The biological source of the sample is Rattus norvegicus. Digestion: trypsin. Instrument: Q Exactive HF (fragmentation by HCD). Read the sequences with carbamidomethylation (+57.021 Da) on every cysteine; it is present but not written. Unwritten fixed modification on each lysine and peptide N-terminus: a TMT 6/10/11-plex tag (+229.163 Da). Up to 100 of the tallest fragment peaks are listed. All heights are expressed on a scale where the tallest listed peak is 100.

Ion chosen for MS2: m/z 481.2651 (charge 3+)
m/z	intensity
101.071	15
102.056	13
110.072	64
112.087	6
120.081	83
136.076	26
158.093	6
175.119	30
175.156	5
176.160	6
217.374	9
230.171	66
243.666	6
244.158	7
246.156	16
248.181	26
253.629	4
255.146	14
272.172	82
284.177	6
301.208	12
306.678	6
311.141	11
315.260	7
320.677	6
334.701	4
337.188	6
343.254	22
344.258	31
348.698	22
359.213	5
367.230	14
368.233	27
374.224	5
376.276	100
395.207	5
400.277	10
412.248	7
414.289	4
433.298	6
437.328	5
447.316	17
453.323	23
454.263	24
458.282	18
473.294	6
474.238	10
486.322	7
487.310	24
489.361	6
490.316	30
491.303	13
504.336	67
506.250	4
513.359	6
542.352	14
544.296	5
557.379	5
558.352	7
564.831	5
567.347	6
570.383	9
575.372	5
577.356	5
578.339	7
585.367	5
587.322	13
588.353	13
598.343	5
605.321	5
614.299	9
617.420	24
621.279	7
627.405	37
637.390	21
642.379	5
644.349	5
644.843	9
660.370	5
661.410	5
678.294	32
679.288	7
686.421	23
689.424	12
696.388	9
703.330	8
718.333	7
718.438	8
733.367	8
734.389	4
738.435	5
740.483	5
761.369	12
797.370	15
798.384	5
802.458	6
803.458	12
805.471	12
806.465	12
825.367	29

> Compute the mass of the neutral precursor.
M = (m/z − 1.00728) × 3 = 1440.773 Da.

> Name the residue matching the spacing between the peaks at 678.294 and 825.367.
The distance between the peaks is 147.073, which fits the residue mass of phenylalanine (F), 147.068.

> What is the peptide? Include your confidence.
EM[+15.9949]DGFLQK, 0.99

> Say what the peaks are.
101.071 = immonium Q, 102.056 = immonium E, 120.081 = immonium F, 230.171 = intact tag, 244.158 = y2-NH3(2+), 359.213 = b1, 376.276 = y1, 486.322 = y2-H2O, 487.310 = y2-NH3, 504.336 = y2, 506.250 = b2, 614.299 = b4-CH4SO, 617.420 = y3, 621.279 = b3, 678.294 = b4, 761.369 = b5-CH4SO, 797.370 = a5, 825.367 = b5

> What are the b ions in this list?
b1, b2, b3, b4 and b5.

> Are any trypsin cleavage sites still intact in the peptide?
None were missed.

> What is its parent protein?
Phosphomannomutase (Pmm2, B5DF46), residues 23 to 30.